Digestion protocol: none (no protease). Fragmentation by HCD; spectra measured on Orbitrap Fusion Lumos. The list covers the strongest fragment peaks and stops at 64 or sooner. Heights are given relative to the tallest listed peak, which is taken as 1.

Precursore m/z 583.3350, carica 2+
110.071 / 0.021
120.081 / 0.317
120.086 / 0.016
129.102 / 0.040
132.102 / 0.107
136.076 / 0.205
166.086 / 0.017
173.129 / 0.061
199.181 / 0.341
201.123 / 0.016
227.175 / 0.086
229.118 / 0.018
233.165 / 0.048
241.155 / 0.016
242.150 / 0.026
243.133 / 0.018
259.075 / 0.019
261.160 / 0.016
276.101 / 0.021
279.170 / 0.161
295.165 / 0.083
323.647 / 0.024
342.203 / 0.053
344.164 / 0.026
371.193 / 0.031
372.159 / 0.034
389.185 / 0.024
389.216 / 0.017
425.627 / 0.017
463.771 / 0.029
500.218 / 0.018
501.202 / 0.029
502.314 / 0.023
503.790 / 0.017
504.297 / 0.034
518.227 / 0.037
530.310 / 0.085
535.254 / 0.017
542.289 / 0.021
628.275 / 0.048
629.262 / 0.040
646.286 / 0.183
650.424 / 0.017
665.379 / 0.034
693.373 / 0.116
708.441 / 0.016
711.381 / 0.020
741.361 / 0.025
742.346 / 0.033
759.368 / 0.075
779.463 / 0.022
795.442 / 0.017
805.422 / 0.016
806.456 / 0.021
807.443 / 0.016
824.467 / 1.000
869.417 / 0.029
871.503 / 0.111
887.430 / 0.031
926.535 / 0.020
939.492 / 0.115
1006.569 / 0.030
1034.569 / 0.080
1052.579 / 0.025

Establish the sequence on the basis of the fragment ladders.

Precursor neutral mass is 1164.655 Da (m/z 583.3350, charge state 2+).

Start at 19.018 (water plus a proton) and follow the y series from the C-terminus:
y1 132.102: +113.084 = L/I
y2 295.165: +163.063 = Y
y(n) 824.467: +529.302 = a stretch of undetermined residues
y(n) 939.492: +115.025 = D
y(n) 1052.579: +113.087 = L/I
Spacing between the final y ion and MH+: 113.08 = L/I

b ladder (N-terminus first), start = proton (1.007):
b2 227.175: +226.168 = perhaps L/I + L/I
b3 342.203: +115.028 = D
b(n) 708.441: +366.238 = a stretch of undetermined residues
b(n) 871.503: +163.062 = Y
b(n) 1034.569: +163.066 = Y
Final b -> MH+ less water: 113.08 = L/I

These singly charged ions give only part of the sequence: LLD(366.238 Da)YYL. Mass does not tell L from I, so L stands for either.

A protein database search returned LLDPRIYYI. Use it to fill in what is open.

PRI weighs 366.238, for the gap of 366.238.
Peptide mass: 1164.654 Da (calculated).

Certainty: confident, 99%
Explained peaks: y1 132.102; Imm-Y 136.076; a2 199.181; int LD-CO 201.123; b2 227.175; int LD 229.118; y2 295.165; b3 342.203; int PRIY 530.310; int PRIYY 693.373; b6 708.441; y6-NH3 807.443; y6 824.467; b7 871.503; y7 939.492; a8 1006.569; b8 1034.569; y8 1052.579